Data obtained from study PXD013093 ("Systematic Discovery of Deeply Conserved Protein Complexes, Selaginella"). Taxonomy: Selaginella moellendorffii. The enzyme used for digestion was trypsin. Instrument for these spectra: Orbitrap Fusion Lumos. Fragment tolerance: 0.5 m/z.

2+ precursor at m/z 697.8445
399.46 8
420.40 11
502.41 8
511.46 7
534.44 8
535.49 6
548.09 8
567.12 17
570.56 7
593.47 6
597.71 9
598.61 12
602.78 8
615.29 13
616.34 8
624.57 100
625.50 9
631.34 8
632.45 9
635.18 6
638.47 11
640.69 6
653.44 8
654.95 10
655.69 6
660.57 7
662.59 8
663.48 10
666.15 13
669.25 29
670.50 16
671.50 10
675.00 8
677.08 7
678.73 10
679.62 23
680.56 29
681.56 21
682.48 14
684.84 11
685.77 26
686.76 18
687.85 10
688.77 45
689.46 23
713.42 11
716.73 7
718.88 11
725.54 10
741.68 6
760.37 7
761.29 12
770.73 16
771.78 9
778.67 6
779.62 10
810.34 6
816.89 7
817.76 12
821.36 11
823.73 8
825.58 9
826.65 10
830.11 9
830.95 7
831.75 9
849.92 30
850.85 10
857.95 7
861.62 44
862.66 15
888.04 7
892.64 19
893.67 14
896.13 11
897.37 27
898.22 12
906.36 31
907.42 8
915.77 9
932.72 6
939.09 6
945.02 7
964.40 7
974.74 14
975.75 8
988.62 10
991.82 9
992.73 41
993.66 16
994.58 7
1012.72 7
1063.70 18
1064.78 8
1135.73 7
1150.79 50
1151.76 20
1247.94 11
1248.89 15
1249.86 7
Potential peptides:
1) FPSAMYQYFIK | 0.99
Modifications: none
Molecular formula: C69H95N13O16S
Theoretical neutral mass: 1393.6740 Da
Share of listed intensity explained: 30%
Bonds covered: 8 of 10
Protein match: Endoplasmic reticulum vesicle transporter C-terminal domain-containing protein (SELMODRAFT_162191, D8S1R0)
Neutral mass: 1393.674 Da
Order not fixed by the main ion series: Y6-Q7, I10-K11
Fragment ions: 534.44: b5 | 570.56: y4 | 624.57: y10(2+) | 688.77: precursor-18(2+) | 825.58: b7 | 861.62: y6 | 862.66: y6 iso1 | 988.62: b8 | 992.73: y7 | 993.66: y7 iso1 | 1063.70: y8 | 1064.78: y8 iso1 | 1135.73: b9 | 1150.79: y9 | 1151.76: y9 iso1 | 1247.94: y10